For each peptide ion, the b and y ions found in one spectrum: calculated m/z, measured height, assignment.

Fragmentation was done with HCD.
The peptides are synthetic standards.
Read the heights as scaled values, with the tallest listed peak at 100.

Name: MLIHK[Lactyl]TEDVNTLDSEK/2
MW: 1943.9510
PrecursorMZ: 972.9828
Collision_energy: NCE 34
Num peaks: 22
147.113 36 y1
245.132 74 b2
276.155 20 y2
363.187 64 y3
478.214 58 y4
495.275 46 b4
591.298 21 y5
692.346 40 y6
695.391 45 b5
794.378 50 y13²⁺
796.439 13 b6
806.389 27 y7
905.457 34 y8
925.481 11 b7
1020.484 11 y9
1040.508 52 b8
1139.577 28 b9
1149.527 20 y10
1250.575 100 y11
1253.620 19 b10
1450.691 61 y12
1587.750 24 y13

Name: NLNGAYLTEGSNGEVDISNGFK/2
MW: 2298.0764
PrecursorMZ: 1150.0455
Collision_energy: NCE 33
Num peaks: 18
147.113 41 y1
228.134 74 b2
294.181 28 y2
342.177 17 b3
351.203 30 y3
399.199 17 b4
465.246 31 y4
470.236 17 b5
552.278 100 y5
665.362 73 y6
780.389 63 y7
879.457 28 y8
1065.521 32 y10
1179.564 25 y11
1323.618 39 y13
1452.660 23 y14
1553.708 29 y15
1834.845 35 b18

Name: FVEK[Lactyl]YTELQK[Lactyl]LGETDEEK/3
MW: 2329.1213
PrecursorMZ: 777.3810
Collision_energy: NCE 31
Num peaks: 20
147.113 19 y1
247.144 14 b2
276.155 10 y2
405.198 6 y3
520.225 15 y4
576.303 9 b4
621.273 24 y5
624.801 2 y10²⁺
705.861 3 b10²⁺
739.366 7 b5
750.315 17 y6
807.337 100 y7
840.414 11 b6
920.421 25 y8
963.473 7 b15²⁺
969.456 18 b7
1082.540 3 b8
1120.537 18 y9
1210.599 4 b9
1248.595 1 y10

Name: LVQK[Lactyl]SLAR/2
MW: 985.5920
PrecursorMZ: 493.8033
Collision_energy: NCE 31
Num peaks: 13
175.119 49 y1
213.160 20 b2
246.156 18 y2
341.218 7 b3
359.240 7 y3
387.727 17 y6²⁺
437.261 8 y7²⁺
446.272 35 y4
541.334 2 b4
628.366 1 b5
646.388 40 y5
774.447 100 y6
873.515 15 y7

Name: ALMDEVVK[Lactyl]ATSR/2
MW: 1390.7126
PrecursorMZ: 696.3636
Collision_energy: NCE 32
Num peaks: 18
175.119 100 y1
185.128 19 b2
262.151 31 y2
316.169 32 b3
363.199 12 y3
431.196 14 b4
434.236 23 y4
560.238 1 b5
634.352 15 y5
733.420 24 y6
758.375 12 b7
832.489 25 y7
958.491 5 b8
961.531 48 y8
1029.529 5 b9
1076.558 36 y9
1207.599 11 y10
1217.608 1 b11

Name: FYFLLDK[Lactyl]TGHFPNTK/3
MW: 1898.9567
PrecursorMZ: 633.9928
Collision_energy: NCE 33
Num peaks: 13
147.113 17 y1
181.605 100 y3²⁺
248.160 8 y2
311.139 27 b2
362.203 7 y3
459.256 43 y4
551.288 11 y9²⁺
606.325 21 y5
608.801 12 y10²⁺
665.344 41 y11²⁺
800.405 8 y7
901.453 13 y8
1216.596 16 y10